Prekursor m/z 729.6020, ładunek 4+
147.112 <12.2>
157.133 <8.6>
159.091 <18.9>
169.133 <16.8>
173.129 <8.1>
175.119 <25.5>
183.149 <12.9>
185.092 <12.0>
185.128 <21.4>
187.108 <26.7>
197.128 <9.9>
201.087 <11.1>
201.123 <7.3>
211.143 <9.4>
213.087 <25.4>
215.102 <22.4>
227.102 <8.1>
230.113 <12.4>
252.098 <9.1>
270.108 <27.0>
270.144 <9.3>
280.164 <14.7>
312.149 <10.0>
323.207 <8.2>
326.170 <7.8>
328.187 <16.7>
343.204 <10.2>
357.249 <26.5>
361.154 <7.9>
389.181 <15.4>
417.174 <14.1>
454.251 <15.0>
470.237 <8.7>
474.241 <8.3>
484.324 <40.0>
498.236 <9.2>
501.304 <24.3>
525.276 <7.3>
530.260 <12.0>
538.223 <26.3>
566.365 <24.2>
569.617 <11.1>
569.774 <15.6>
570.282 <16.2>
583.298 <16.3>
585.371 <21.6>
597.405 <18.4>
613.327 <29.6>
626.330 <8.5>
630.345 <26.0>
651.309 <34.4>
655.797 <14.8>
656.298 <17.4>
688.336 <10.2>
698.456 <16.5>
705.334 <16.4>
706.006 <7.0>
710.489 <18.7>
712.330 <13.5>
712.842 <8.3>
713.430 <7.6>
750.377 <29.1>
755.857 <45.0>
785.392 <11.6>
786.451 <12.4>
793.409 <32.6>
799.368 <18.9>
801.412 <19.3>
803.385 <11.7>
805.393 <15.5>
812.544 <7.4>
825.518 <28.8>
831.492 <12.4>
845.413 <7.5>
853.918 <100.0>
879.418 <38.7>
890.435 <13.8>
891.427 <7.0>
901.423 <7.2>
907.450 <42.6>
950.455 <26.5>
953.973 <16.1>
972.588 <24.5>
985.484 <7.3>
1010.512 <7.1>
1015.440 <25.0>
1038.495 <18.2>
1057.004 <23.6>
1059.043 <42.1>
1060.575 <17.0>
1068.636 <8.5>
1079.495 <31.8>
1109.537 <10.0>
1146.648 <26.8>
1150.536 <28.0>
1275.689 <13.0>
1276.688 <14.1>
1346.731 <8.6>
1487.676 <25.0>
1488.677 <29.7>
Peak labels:
y1 175.12
y4 454.25
y5 583.30
y6 712.33
y7 799.37
y9 1015.44
y13 1487.68
y15^2 901.42
y18^2 1057.00
b2 213.09
b3 270.11
b4 417.17
b5 530.26
b8 803.39
b3-H2O 252.10
b18-H2O^2 985.48
a2 185.09
a4 389.18
imm(W) 159.09
y13 M+1 1488.68
Best match: DPGFLSSVPDVWKPDFISESEEAAHR - 99%
Mods: none
Calculated mass: 2914.3774 Da
Precursor error: +0.5 ppm
Matched intensity: 19%
Bond coverage: 13 of 25
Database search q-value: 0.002
Precursor neutral mass: 2914.379 Da

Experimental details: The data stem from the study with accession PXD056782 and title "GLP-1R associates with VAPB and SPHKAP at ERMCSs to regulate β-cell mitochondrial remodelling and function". The sample originates from Rattus norvegicus. Recorded for this sample: material: beta cell line (insulinoma cells); extract: anti-FLAG co-immunoprecipitate, on-bead tryptic digest. enzyme=trypsin. MS2 spectra: HCD, acquired on Q Exactive.